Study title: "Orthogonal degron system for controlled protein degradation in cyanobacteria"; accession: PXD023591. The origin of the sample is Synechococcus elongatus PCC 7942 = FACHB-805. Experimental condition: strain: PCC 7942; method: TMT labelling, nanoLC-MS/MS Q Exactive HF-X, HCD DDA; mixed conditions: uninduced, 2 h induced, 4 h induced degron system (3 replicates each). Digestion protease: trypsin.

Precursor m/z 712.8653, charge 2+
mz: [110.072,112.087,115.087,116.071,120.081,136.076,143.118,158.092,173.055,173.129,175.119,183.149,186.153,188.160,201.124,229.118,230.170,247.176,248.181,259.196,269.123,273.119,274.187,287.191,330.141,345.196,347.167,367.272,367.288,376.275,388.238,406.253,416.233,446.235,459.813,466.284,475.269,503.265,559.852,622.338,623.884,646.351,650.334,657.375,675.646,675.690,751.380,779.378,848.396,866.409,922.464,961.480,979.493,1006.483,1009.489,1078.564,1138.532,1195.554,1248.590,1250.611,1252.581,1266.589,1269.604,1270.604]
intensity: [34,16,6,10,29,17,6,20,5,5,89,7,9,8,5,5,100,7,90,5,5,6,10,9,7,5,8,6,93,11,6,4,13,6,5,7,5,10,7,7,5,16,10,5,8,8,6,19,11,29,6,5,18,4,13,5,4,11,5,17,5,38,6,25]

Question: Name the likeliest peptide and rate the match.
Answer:
#1 (tmt)-GESFESLVGDR	firm

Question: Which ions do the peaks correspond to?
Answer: y1 = 175.12; y3 = 347.17; y4 = 446.24; y6 = 646.35; y8 = 922.46; y9 = 1009.49; y10 = 1138.53; b1 = 287.19; b2 = 416.23; b3 = 503.27; b4 = 650.33; b5 = 779.38; b6 = 866.41; b7 = 979.49; b8 = 1078.56; b10 = 1250.61; y1-17 = 158.09; y2-17 = 273.12; y3-17 = 330.14; b6-18 = 848.40; b7-18 = 961.48; a1 = 259.20; a2 = 388.24; a3 = 475.27; a4 = 622.34; a5 = 751.38; immonium R-17 = 112.09; immonium F = 120.08; whole tag = 230.17

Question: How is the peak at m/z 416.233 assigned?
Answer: The peak at m/z 416.233 is the ion b2, which here means the first 2 residues (GE), charge 1+.

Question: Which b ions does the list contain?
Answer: b1, b2, b3, b4, b5, b6, b7, b8 and b10.